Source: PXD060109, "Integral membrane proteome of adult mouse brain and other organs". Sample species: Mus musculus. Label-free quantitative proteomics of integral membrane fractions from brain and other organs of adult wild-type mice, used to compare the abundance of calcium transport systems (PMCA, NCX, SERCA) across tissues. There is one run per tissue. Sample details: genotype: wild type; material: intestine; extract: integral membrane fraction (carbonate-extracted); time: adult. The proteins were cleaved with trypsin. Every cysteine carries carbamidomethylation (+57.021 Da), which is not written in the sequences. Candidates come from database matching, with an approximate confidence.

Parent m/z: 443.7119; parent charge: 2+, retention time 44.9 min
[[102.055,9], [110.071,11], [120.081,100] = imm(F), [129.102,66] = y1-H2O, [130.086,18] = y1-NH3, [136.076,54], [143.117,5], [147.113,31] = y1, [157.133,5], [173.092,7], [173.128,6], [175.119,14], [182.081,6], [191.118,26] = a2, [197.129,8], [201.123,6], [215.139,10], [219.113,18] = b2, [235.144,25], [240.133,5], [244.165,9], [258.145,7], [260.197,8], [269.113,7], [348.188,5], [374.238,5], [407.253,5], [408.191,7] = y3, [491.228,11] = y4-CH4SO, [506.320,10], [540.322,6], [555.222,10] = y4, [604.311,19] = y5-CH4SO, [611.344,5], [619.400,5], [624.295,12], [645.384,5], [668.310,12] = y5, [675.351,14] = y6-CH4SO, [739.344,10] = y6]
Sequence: FALM(+15.99)NM(+15.99)K [almost certain, 99%]
Mass error: +0.5 ppm
Share of listed intensity explained: 57%
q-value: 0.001
Observed mass: 885.409 Da